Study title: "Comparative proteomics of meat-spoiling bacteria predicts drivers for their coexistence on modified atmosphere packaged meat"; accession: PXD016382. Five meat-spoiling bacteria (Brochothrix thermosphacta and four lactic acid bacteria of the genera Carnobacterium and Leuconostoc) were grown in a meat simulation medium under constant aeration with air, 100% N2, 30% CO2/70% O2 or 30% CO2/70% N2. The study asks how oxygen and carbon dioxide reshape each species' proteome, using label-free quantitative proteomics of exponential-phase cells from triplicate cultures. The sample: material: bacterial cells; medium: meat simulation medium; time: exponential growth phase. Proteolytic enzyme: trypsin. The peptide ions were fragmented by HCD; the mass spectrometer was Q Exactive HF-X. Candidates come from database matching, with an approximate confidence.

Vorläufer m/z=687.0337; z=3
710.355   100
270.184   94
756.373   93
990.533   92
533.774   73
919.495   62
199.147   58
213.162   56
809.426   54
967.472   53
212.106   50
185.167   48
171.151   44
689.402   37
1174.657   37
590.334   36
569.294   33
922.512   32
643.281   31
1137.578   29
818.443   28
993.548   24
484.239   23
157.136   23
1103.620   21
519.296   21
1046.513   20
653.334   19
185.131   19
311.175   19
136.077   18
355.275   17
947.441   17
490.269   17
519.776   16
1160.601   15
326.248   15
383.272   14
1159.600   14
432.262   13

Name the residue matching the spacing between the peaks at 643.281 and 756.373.
The observed gap, 113.092, agrees with the residue mass of leucine or isoleucine (L/I), 113.084.

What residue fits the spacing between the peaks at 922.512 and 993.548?
Gap of 71.036 observed, consistent with residue mass 71.037 for alanine (A).

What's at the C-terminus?
That is lysine (K).

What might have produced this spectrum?
RQENDLPNVALVGYTNAGK, 99%

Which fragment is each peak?
m/z 710.355: y7
m/z 270.184: int(LVG)
m/z 756.373: b6
m/z 533.774: b9^2
m/z 809.426: y8
m/z 967.472: b8
m/z 212.106: int(PN)
m/z 569.294: b10^2
m/z 922.512: y9
m/z 643.281: b5
m/z 1137.578: b10
m/z 993.548: y10
m/z 484.239: b8^2
m/z 157.136: int(AL-CO)
m/z 653.334: y6
m/z 185.131: int(AL)
m/z 311.175: int(PNV)
m/z 136.077: imm Y
m/z 490.269: y5
m/z 383.272: int(VALV)
Probable co-eluting peptide: VLIVEDEENLAK, charge 2, m/z 686.38; its peaks: b2 213.162, b3 326.248, y8 947.441, y9 1046.513, y10 1159.600